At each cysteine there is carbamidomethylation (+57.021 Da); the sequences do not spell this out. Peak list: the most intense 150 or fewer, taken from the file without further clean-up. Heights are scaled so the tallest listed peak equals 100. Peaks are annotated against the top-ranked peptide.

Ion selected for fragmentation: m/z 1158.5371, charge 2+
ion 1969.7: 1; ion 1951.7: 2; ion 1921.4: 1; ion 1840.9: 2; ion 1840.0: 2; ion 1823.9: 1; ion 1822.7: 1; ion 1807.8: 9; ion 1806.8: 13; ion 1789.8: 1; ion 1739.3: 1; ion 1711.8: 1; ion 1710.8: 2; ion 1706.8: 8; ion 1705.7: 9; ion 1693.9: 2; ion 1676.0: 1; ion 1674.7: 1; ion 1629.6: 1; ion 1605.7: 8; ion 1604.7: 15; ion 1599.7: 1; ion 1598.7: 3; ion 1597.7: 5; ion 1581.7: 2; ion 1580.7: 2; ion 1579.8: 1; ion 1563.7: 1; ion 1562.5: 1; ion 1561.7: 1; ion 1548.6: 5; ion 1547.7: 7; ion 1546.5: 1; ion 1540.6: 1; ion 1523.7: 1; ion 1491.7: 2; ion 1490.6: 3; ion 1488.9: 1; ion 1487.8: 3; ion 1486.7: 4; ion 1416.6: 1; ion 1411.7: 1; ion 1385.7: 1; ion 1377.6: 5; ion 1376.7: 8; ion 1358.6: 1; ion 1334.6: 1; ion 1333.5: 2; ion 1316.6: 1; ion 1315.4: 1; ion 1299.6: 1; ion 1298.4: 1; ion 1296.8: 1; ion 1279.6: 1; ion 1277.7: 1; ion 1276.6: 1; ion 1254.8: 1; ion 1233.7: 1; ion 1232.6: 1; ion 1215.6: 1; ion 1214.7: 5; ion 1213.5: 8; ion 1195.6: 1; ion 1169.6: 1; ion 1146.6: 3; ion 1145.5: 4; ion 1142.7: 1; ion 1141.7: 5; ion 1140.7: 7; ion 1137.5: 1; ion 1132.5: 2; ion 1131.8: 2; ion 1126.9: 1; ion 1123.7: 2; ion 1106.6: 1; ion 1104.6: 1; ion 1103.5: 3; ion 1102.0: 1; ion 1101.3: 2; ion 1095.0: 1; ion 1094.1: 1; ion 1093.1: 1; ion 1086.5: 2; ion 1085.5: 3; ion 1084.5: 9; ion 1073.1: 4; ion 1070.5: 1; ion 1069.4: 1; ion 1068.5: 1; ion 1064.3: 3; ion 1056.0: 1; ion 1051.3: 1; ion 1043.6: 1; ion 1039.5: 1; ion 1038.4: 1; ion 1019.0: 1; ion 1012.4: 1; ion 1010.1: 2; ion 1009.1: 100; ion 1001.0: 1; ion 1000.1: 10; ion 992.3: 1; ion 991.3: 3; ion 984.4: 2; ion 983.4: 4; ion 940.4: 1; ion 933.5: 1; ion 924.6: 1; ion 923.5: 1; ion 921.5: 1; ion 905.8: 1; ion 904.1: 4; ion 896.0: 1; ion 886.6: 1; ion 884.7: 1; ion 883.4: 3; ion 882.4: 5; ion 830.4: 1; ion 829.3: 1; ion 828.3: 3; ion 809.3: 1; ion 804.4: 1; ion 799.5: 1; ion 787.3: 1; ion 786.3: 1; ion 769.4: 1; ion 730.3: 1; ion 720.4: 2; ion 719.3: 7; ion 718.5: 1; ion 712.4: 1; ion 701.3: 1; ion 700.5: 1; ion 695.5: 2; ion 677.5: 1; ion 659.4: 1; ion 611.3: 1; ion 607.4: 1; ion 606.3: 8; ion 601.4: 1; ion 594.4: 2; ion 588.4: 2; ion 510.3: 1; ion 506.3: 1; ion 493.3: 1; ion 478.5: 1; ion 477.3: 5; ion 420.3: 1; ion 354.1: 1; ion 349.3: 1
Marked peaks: y5 = 477.3; y6 +E = 606.3; y7 +I = 719.3; y8 +Y = 882.4; y9 +T = 983.4; y10 +T = 1084.5; y11 +E = 1213.5; y12 +Y = 1376.7; y13 +N = 1490.6; y14 +G = 1547.7; y15 +G = 1604.7; y16 +T = 1705.7; y17 +T = 1806.8; y17(2+) = 904.1; y19(2+) +PI = 1009.1; y20(2+) +Q = 1073.1; b11 = 1103.5; b15 = 1597.7; b16 +I = 1710.8; b17 +E = 1840.0; y19-H2O(2+) = 1000.1; y6+i = 607.4; y7+i = 720.4; y8+i = 883.4; y9+i = 984.4; b11+i = 1104.6; y12+i = 1377.6; y13+i = 1491.7; y14+i = 1548.6; b15+i = 1598.7; y15+i = 1605.7; y16+i = 1706.8; b16+i = 1711.8; y17+i = 1807.8; b17+i = 1840.9
Sequences that fit:
- NGQPITTGGNYETTYIEGASDK: 0.99
PTMs: none | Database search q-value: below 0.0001 | Order taken from the database: N1-G2, P4-I5, G18-K22

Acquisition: Derived from Magallana gigas. For digestion, trypsin was used. Low-resolution MS/MS; allow 0.5 m/z on fragment masses.